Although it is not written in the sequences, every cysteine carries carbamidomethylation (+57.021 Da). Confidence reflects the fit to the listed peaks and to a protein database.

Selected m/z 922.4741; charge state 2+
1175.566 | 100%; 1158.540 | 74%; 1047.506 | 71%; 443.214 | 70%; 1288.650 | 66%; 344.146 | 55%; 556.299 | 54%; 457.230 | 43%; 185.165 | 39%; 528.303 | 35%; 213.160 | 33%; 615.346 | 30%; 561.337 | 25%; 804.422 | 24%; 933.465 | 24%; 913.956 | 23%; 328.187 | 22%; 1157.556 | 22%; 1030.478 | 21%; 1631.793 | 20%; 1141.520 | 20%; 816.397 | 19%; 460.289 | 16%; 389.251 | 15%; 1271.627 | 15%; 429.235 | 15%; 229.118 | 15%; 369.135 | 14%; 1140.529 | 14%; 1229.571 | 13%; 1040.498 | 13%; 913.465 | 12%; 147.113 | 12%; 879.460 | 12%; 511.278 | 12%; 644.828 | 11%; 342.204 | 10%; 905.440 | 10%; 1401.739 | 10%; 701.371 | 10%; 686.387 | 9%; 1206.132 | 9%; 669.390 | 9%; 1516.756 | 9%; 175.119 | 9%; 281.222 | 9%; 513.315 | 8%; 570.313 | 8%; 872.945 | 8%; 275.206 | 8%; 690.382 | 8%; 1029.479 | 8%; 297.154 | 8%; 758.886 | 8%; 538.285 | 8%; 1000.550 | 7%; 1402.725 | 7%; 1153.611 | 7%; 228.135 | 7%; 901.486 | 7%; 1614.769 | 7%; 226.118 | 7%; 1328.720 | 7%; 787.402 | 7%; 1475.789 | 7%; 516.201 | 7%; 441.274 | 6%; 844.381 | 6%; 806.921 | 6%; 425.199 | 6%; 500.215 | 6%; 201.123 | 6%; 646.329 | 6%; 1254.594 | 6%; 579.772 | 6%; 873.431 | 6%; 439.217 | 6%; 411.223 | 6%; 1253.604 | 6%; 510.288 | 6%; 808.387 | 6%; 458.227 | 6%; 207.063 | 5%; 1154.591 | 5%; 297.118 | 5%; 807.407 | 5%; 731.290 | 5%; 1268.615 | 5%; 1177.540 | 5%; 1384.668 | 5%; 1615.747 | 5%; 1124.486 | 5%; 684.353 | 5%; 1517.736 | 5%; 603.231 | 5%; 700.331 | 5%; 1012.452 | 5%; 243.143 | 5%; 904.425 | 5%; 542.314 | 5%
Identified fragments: 147.11 y1, 275.21 y2, 389.25 y3, 460.29 y4, 561.34 y5, 690.38 y6, 804.42 y7, 933.47 y8, 1047.51 y9, 1175.57 y10, 1288.65 y11, 644.83 y11²⁺, 1401.74 y12, 701.37 y12²⁺, 1516.76 y13, 758.89 y13²⁺, 1631.79 y14, 816.40 y14²⁺, 872.95 y15²⁺, 213.16 b2, 328.19 b3, 443.21 b4, 556.30 b5, 1384.67 b12, 787.40 y7-NH3, 458.23 y8-H2O²⁺, 1030.48 y9-NH3, 1157.56 y10-H2O, 1158.54 y10-NH3, 579.77 y10-NH3²⁺, 1271.63 y11-NH3, 1614.77 y14-NH3, 425.20 b4-H2O, 538.29 b5-H2O, 185.17 a2, 528.30 a5, 913.47 prec-H2O²⁺, 913.96 prec-NH3²⁺, 201.12 int. LD-CO, 229.12 int. LD, 243.14 int. NK, 342.20 int. DLI, 344.15 int. LDD, 457.23 int. LDDL
Likeliest peptide: VLDDLIQNENETANKK, probability 0.99
Mods: none
Formula: C77H130N22O30
Matched intensity: 71%
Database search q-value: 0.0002
Order taken from the database: none

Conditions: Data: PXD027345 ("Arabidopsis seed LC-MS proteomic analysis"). The sample was sourced from Arabidopsis thaliana. Conditions of this sample: strain: Columbia-0; material: germinating seeds; genotype: wild type; extract: total protein, chloroform/methanol precipitation, tryptic digest. Proteolytic enzyme: trypsin. MS instrument: Q Exactive HF | fragmentation: HCD.